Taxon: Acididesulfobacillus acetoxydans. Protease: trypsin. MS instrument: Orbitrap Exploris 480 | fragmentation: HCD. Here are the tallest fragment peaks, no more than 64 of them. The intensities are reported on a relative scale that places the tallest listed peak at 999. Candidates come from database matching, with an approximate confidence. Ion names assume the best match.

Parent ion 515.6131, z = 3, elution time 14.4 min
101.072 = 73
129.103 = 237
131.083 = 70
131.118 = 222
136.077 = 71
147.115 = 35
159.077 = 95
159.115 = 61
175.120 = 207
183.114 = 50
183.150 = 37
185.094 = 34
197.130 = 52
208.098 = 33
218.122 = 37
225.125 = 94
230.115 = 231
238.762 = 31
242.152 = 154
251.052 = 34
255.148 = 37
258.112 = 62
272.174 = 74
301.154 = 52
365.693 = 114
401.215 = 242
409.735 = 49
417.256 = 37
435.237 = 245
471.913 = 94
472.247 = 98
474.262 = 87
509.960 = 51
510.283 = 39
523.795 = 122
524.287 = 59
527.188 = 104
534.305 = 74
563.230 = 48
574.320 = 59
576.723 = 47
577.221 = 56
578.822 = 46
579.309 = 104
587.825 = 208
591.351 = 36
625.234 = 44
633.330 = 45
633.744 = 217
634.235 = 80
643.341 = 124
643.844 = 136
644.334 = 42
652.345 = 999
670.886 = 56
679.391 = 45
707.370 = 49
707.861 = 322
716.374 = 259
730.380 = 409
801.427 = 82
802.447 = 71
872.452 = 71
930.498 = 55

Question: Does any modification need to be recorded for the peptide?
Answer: No.

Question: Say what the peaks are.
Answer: 175.12 y1 +R | 272.17 y2 +P | 409.74 y6++ | 474.26 y7++ +E | 523.80 y8++ +V | 587.83 y9++ +Q | 652.35 y10++ +E | 716.37 y11++ +Q | 242.15 b2 +LQ | 255.15 y2-NH3 | 574.32 y4-NH3 | 578.82 y9-H2O++ | 579.31 y9-NH3++ | 643.34 y10-H2O++ | 707.37 y11-H2O++ | 707.86 y11-NH3++ | 225.13 b2-NH3 | 230.12 int. QE-CO | 258.11 int. QE | 101.07 Q immonium | 136.08 Y immonium | 643.84 y10-H2O++ isotope

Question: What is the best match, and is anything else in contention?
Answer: LQEQVEQVYRPR 0.99

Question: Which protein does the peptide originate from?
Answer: CorA-like Mg2+ transporter protein (DEACI_2564, A0A8S0W3W7), residues 73 to 84.